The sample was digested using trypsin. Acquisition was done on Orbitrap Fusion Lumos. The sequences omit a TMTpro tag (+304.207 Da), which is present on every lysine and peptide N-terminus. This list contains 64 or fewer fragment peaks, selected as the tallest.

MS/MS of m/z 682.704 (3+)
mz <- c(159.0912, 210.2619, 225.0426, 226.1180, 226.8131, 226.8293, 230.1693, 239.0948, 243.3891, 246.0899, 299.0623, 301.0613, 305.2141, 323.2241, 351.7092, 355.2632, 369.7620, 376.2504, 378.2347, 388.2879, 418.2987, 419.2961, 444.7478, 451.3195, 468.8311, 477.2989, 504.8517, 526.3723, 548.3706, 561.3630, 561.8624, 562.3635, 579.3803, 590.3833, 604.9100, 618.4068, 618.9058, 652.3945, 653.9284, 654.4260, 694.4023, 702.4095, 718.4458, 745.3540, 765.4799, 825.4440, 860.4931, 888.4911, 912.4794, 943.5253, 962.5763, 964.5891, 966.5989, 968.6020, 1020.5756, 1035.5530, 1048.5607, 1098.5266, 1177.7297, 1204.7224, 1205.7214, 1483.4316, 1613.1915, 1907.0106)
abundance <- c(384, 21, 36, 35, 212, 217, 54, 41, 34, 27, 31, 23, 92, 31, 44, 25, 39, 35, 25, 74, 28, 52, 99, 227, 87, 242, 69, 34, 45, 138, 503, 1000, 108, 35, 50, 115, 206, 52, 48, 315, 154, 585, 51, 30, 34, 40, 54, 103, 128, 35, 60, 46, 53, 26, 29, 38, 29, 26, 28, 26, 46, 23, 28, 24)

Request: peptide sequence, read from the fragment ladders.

Given a precursor m/z of 682.704 and a charge of 3+, the neutral mass equals 2045.090 Da.

The y ladder begins at 19.018 (water plus a proton) and is read from the C-terminus:
y1 451.3195: +432.3017 = K(+304.21)
y2 579.3803: +128.0608 = Q
y3 694.4023: +115.0220 = D
y4 825.4440: +131.0417 = M
y5 912.4794: +87.0354 = S
Subtracting the last y ion from MH+: 1133.62 = a gap of unknown composition

b series, read from the N-terminus, beginning at a proton (1.007):
b1 376.2504: +375.2431 = A with the terminal +304.21
b2 477.2989: +101.0485 = T
b4 702.4095: +225.1106 = maybe P + Q; order not shown
b5 888.4911: +186.0816 = W
b6 1035.5530: +147.0619 = F

The complement of y 912.4794 lies 99.07 from b 1035.5530: V

From these steps alone: AT(225.1106 Da)WFVSMDQK.

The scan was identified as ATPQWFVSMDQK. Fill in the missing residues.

The gap of 225.1106 is PQ, calculated 225.111.
Peptide mass: 2045.090 Da (calculated).

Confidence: confident
Explained peaks: 451.3195 y1+ | 579.3803 y2+ | 694.4023 y3+ | 825.4440 y4+ | 912.4794 y5+ | 376.2504 b1+ | 477.2989 b2+ | 702.4095 b4+ | 888.4911 b5+ | 1035.5530 b6+ | 561.3630 y2-H2O+ | 860.4931 a5+ | 159.0912 immonium W | 305.2141 tag ion